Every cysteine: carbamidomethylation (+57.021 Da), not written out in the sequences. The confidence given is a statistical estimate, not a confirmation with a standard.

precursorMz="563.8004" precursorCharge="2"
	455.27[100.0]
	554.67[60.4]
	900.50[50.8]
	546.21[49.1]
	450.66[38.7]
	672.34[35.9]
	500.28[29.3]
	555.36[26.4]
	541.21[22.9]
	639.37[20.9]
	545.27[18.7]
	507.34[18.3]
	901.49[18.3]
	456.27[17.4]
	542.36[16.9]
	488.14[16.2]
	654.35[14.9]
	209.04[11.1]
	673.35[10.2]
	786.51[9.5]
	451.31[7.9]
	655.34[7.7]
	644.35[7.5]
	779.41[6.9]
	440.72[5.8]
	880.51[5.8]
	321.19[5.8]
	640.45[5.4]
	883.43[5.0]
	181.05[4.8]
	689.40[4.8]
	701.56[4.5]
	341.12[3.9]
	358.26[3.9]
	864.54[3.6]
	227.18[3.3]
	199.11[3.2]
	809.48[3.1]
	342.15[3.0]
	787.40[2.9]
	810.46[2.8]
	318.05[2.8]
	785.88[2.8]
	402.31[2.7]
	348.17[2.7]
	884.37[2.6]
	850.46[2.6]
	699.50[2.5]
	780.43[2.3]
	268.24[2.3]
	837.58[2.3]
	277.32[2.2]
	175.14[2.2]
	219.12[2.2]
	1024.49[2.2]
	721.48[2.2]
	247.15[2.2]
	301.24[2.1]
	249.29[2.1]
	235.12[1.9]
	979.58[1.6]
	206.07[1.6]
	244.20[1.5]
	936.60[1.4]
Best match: (ac)-ALNM(ox)AIPGGPK
Match confidence: 70%
Lower-ranked matches: other (confidence 30%)
Observed mass: 1125.586 Da
Marked peaks:
a2 199.11
b2-H2O 209.04
y2 244.20
y3 301.24
y4 358.26
y9²⁺ 450.66
y5 455.27
y5 M+1 456.27
b4 488.14
y10²⁺ 507.34
b5-H2O 541.21
precursor-H2O²⁺ 554.67
y7 639.37
y7 M+1 640.45
a6 644.35
b6-H2O 654.35
b6 672.34
b6 M+1 673.35
y8 786.51
y8 M+1 787.40
b8-NH3 809.48
y9 900.50
y9 M+1 901.49

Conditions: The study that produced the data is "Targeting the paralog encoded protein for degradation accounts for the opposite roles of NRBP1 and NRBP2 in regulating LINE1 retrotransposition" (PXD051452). The sample derives from Homo sapiens. Sample conditions: strain: MCF-7; material: cells; extract: immunoprecipitate, in-gel trypsin digest. Digest: trypsin. Fragments were measured at unit resolution, so match them within 0.5 m/z.